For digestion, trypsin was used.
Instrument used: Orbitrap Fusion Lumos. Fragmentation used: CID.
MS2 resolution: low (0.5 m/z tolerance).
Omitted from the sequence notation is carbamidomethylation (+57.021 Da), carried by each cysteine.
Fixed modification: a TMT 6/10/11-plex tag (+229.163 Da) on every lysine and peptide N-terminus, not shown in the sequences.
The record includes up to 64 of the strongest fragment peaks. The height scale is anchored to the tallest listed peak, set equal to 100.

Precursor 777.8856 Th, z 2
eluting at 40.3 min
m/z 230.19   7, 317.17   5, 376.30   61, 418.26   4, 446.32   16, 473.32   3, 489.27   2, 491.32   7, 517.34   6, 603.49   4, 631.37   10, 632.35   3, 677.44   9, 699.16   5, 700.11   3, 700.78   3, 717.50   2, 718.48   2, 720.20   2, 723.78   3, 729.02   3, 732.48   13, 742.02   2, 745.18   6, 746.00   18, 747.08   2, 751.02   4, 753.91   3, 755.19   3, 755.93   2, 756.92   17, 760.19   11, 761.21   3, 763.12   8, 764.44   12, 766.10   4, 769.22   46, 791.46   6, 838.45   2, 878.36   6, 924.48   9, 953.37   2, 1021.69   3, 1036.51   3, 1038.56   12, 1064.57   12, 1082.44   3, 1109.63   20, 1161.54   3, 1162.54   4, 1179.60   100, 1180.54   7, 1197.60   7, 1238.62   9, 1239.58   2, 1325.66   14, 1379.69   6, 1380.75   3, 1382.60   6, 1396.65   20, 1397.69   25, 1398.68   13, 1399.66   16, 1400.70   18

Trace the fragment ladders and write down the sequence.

The precursor's neutral mass is 1553.757 Da, given m/z 777.8856 and charge 2+.

The y series goes from the C-terminus, and its starting value is water plus a proton (19.018):
y1 376.30: +357.28 = K(+229.16)
y2 491.32: +115.02 = D
y3 677.44: +186.12 = W
y4 764.44: +87.00 = S
y5 924.48: +160.04 = C(+57.02)
y6 1038.56: +114.08 = N
y7 1109.63: +71.07 = A
y8 1238.62: +128.99 = E
Gap from the last y ion to MH+: 316.14 = S with the terminal +229.16

The b ions, taken from the N-terminus, build up from a proton (1.007):
b1 317.17: +316.16 = S with the terminal +229.16
b2 446.32: +129.15 = E
b3 517.34: +71.02 = A
b4 631.37: +114.03 = N
b5 791.46: +160.09 = C(+57.02)
b6 878.36: +86.90 = S
b7 1064.57: +186.21 = W
b8 1179.60: +115.03 = D
Subtract the last b ion from the whole peptide (MH+, less water): 357.15 = K(+229.16)

Match: SEANCSWDK, calculated mass 1553.755 Da.

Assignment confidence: near certain, 99%
Ions assigned: 317.17: b1; 376.30: y1; 418.26: a2; 446.32: b2; 473.32: y2-H2O; 489.27: a3; 491.32: y2; 517.34: b3; 631.37: b4; 632.35: b4+i; 677.44: y3; 764.44: y4; 769.22: parent-H2O^2; 791.46: b5; 878.36: b6; 924.48: y5; 1036.51: a7; 1038.56: y6; 1064.57: b7; 1109.63: y7; 1161.54: b8-H2O; 1162.54: b8-NH3; 1179.60: b8; 1180.54: b8+i; 1238.62: y8; 1239.58: y8+i